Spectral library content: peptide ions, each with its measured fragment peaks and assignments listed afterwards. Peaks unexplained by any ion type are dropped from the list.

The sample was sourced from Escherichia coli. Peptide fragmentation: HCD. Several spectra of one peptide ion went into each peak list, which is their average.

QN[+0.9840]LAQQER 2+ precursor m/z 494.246
x=84.045, rel_int=38, id=E-18 immonium
x=86.097, rel_int=100, id=L/I immonium
x=101.071, rel_int=43, id=a1
x=102.055, rel_int=20, id=E immonium
x=112.087, rel_int=7, id=R-17 immonium
x=175.119, rel_int=41, id=y1
x=226.082, rel_int=21, id=b2-18
x=244.093, rel_int=16, id=b2
x=304.162, rel_int=11, id=y2
x=339.166, rel_int=16, id=b3-18
x=432.220, rel_int=27, id=y3
x=485.241, rel_int=58, id=p-18^2+
x=539.246, rel_int=10, id=b5-17
x=543.253, rel_int=11, id=y4-17
x=560.279, rel_int=34, id=y4
x=631.316, rel_int=47, id=y5
x=744.401, rel_int=22, id=y6
x=745.392, rel_int=12, id=y6 isotope
x=859.420, rel_int=9, id=y7
How sure: confident, 99%

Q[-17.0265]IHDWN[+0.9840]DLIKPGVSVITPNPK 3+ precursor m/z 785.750
x=197.128, rel_int=4, id=a2
x=201.123, rel_int=6, id=int. DL-28
x=215.139, rel_int=6, id=int. IT
x=226.154, rel_int=15, id=y2-18
x=229.118, rel_int=5, id=int. DL
x=242.185, rel_int=7, id=int. IK
x=244.165, rel_int=42, id=y2
x=253.092, rel_int=6, id=int. HD
x=254.149, rel_int=17, id=int. PGV
x=334.185, rel_int=9, id=a3
x=341.182, rel_int=10, id=y3-17
x=344.144, rel_int=9, id=int. N[+0.9840]DL
x=358.207, rel_int=4, id=y3
x=362.182, rel_int=30, id=b3
x=382.245, rel_int=10, id=int. KPGV
x=438.234, rel_int=9, id=y4-17
x=440.246, rel_int=6, id=int. PGVSV
x=455.262, rel_int=34, id=y4
x=457.226, rel_int=5, id=int. N[+0.9840]DLI
x=477.209, rel_int=50, id=b4
x=553.334, rel_int=6, id=int. PGVSVI
x=554.822, rel_int=28, id=y11^2+
x=556.310, rel_int=19, id=y5
x=618.869, rel_int=23, id=y12^2+
x=635.293, rel_int=14, id=a5
x=663.287, rel_int=22, id=b5
x=669.394, rel_int=22, id=y6
x=672.832, rel_int=5, id=b11^2+
x=711.044, rel_int=7, id=y19^3+
x=731.956, rel_int=3, id=y14^2+
x=768.464, rel_int=13, id=y7
x=778.314, rel_int=17, id=b6
x=779.748, rel_int=3, id=p-18^3+
x=846.981, rel_int=11, id=y16^2+
x=855.494, rel_int=35, id=y8
x=893.343, rel_int=52, id=b7
x=940.022, rel_int=10, id=y17^2+
x=942.489, rel_int=3, id=b17-17^2+
x=954.570, rel_int=8, id=y9
x=978.429, rel_int=12, id=a8
x=993.576, rel_int=3, id=y10-18
x=997.537, rel_int=10, id=y18^2+
x=1006.428, rel_int=62, id=b8
x=1011.582, rel_int=18, id=y10
x=1091.512, rel_int=9, id=a9
x=1108.636, rel_int=100, id=y11
x=1119.513, rel_int=45, id=b9
x=1236.720, rel_int=11, id=y12
x=1247.606, rel_int=8, id=b10
How sure: confident, 99%

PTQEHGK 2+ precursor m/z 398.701
x=101.071, rel_int=5, id=Q immonium
x=102.055, rel_int=5, id=E immonium
x=110.072, rel_int=38, id=H immonium
x=129.102, rel_int=51, id=y1-18
x=130.086, rel_int=21, id=y1-17
x=147.113, rel_int=24, id=y1
x=171.113, rel_int=38, id=a2
x=181.097, rel_int=5, id=b2-18
x=186.124, rel_int=9, id=y2-18
x=195.087, rel_int=6, id=int. HG
x=199.108, rel_int=17, id=b2
x=204.134, rel_int=24, id=y2
x=267.109, rel_int=5, id=int. EH
x=297.134, rel_int=5, id=b5^2+
x=309.156, rel_int=4, id=b3-18
x=323.183, rel_int=6, id=y3-18
x=341.194, rel_int=29, id=y3
x=350.177, rel_int=6, id=y6^2+
x=389.694, rel_int=14, id=p-18^2+
x=452.229, rel_int=8, id=y4-18
x=456.212, rel_int=7, id=b4
x=470.236, rel_int=11, id=y4
x=496.212, rel_int=8, id=int. TQEH
x=565.270, rel_int=5, id=a5
x=580.283, rel_int=13, id=y5-18
x=581.269, rel_int=20, id=y5-17
x=593.265, rel_int=6, id=b5
x=598.292, rel_int=27, id=y5
x=681.330, rel_int=13, id=y6-18
x=682.325, rel_int=5, id=y6-17
x=699.341, rel_int=100, id=y6
How sure: confident, 99%

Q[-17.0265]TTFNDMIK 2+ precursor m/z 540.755
x=84.045, rel_int=16, id=a1
x=84.082, rel_int=24, id=K-17 immonium
x=86.097, rel_int=77, id=L/I immonium
x=104.054, rel_int=12, id=M immonium
x=120.081, rel_int=100, id=F immonium
x=129.103, rel_int=32, id=y1-18
x=130.087, rel_int=31, id=y1-17
x=147.113, rel_int=54, id=y1
x=185.093, rel_int=9, id=a2
x=195.077, rel_int=9, id=b2-18
x=213.088, rel_int=4, id=b2
x=221.129, rel_int=28, id=int. TF-28
x=230.078, rel_int=9, id=int. ND
x=231.115, rel_int=3, id=int. TF-18
x=242.187, rel_int=3, id=y2-18
x=247.076, rel_int=5, id=int. DM
x=249.124, rel_int=5, id=int. TF
x=260.198, rel_int=20, id=y2
x=262.120, rel_int=6, id=int. FN
x=296.125, rel_int=11, id=b3-18
x=314.136, rel_int=4, id=b3
x=361.119, rel_int=21, id=int. NDM
x=377.147, rel_int=12, id=int. FND
x=384.193, rel_int=3, id=y6^2+
x=391.239, rel_int=13, id=y3
x=433.210, rel_int=4, id=a4
x=443.195, rel_int=3, id=b4-18
x=461.207, rel_int=3, id=b4
x=474.203, rel_int=3, id=int. NDMI
x=478.195, rel_int=3, id=int. TFND
x=506.266, rel_int=17, id=y4
x=508.188, rel_int=3, id=int. FNDM
x=603.282, rel_int=9, id=y5-17
x=620.309, rel_int=51, id=y5
x=673.252, rel_int=3, id=b6-17
x=690.274, rel_int=10, id=b6
x=750.353, rel_int=4, id=y6-17
x=767.378, rel_int=25, id=y6
x=868.426, rel_int=5, id=y7
How sure: confident, 99%